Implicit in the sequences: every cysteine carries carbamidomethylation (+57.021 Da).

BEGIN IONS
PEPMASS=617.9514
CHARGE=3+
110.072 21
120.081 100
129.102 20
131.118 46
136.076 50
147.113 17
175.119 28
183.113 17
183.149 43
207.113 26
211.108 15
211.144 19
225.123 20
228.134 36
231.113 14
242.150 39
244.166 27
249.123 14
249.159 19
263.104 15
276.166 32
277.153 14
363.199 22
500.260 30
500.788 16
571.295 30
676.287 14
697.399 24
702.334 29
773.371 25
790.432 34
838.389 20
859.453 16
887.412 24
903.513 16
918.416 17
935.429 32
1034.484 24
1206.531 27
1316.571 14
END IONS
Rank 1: LQEFQGDFNAMAHSTR
Confidence in the match: very strong, 99%
Mods: none
Molecular formula: C79H118N24O26S
Monoisotopic mass: 1850.8370 Da
Error: -2.5 ppm
Intensity explained: 46%
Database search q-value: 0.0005
Precursor neutral mass: 1850.832 Da
Stretches of unproven order: L1-Q2, E3-Q5, G6-D7
Assigned peaks:
120.081,imm F
242.150,b(2)
276.166,y(2)
571.295,y(5)
500.260,y(4)
702.334,y(6)
175.119,y(1)
1206.531,y(11)
773.371,y(7)
1034.484,y(9)
887.412,y(8)
363.199,y(3)
110.072,imm H
225.123,b(2)-NH3
263.104,int DF
1316.571,y(12)-H2O

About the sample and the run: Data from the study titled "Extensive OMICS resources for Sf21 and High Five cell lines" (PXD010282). Species listed for the study: Spodoptera frugiperda and Trichoplusia ni. Sample details: strain: Sf21; material: cells; extract: tryptic peptides, high pH reversed-phase prefractionated; method: MaxQuant Andromeda peak list, HCD FTMS. Protease for the digest: trypsin. Fragment m/z values are singly charged equivalents where a charge could be assigned, and as recorded otherwise.